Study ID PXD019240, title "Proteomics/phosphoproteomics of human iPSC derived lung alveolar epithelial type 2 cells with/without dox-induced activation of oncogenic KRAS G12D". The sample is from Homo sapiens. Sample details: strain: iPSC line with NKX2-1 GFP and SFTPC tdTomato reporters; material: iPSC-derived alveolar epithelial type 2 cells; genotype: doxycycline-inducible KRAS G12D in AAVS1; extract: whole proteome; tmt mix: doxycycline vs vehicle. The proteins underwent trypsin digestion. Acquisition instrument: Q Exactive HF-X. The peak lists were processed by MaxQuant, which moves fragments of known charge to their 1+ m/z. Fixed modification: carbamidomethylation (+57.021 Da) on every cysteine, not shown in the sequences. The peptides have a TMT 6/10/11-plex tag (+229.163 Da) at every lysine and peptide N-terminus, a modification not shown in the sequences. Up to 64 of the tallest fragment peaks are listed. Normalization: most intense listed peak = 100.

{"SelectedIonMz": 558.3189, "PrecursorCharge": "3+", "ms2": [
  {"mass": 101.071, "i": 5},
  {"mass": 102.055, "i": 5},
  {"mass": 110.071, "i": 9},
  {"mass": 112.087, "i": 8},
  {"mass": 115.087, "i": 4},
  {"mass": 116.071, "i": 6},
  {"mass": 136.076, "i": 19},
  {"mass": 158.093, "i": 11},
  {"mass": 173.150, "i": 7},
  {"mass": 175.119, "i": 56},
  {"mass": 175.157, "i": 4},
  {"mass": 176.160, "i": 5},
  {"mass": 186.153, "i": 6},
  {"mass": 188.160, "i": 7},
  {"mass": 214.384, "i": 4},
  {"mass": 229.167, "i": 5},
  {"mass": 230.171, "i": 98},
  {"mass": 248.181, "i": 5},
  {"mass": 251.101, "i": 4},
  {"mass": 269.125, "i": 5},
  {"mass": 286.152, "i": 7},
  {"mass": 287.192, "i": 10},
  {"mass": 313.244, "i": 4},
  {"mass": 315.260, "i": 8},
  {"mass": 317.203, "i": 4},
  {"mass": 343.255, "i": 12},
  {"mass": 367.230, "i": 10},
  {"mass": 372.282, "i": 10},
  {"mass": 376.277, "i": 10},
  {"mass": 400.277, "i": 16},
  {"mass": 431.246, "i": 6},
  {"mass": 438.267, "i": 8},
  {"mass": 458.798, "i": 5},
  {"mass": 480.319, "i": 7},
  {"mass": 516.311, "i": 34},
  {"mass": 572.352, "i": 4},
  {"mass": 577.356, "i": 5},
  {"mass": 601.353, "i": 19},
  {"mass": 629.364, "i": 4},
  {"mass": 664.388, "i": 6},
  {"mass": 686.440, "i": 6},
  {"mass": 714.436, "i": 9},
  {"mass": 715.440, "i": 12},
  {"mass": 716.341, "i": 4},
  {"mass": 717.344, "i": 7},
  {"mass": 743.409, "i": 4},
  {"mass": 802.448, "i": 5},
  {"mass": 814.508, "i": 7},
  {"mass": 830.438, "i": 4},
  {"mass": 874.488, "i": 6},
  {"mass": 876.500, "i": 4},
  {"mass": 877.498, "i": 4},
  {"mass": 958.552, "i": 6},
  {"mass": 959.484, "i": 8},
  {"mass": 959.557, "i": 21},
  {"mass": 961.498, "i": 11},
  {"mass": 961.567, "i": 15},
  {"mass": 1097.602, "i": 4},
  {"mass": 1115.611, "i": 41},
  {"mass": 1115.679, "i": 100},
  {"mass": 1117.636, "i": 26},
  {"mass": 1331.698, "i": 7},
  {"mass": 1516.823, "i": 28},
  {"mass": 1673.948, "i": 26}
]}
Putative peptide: LYASYEKQGR - 90%
Formula: C70[13C]8H123N17[15N]2O21
Share of listed intensity explained: 28%
Bonds covered: 4 of 9
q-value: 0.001
Protein: Ribonucleoside-diphosphate reductase large subunit (RRM1, P23921)
Taxon: Homo sapiens
Precursor neutral mass: 1671.935 Da
Residues the ladder does not order: Y2-A3, Y5-G9
Assigned peaks: y1 +R 175.119; b1 +L 343.255; b3 +YA 577.356; b4 +S 664.388; y1-NH3 158.093; a1 315.260; imm. Q 101.071; imm. E 102.055; imm. R-NH3 112.087; imm. Y 136.076; intact tag 230.171